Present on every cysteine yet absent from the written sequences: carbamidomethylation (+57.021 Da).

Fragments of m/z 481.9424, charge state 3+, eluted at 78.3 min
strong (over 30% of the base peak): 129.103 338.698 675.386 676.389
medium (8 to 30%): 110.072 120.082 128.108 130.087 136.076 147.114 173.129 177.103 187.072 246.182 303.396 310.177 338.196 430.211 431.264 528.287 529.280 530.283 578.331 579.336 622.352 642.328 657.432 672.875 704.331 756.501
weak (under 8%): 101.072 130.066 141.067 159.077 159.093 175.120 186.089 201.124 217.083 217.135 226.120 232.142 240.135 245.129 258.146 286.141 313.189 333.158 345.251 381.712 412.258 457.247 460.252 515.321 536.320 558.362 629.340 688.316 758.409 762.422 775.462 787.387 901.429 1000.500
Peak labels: 147.114 (y1) | 246.182 (y2) | 345.251 (y3) | 173.129 (y3^2) | 558.362 (y5) | 657.432 (y6) | 756.501 (y7) | 622.352 (y11^2) | 672.875 (y12^2) | 201.124 (b2) | 688.316 (b6) | 787.387 (b7) | 1000.500 (b9) | 129.103 (y1-H2O) | 130.087 (y1-NH3) | 313.189 (internal-VVN) | 412.258 (internal-VVNV)
Leading candidate: VTDEDKVVNVVVK
Match confidence: 0.99
Mods: none | Calculated monoisotopic mass: 1442.7981 Da | Mass error: +5.1 ppm | Explained intensity: 28% | Bonds covered: 9 of 12 | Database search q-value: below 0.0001 | Protein: LD35843p (Dmel\CG8187, Q7K1W5) | Organism: Drosophila melanogaster | Precursor neutral mass: 1442.805 Da | Residues the ladder does not order: D3-K6
Likely interfering peptide: M(ox)LKEEGVNAFYK, charge 3, m/z 482.25; its peaks: 310.177 (y2) | 457.247 (y3) | 528.287 (y4) | 642.328 (y5) | 704.331 (b6)

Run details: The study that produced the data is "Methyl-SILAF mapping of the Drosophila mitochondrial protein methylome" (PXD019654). The sample was prepared from Drosophila melanogaster. The proteins underwent trypsin digestion. The fragmentation method was HCD.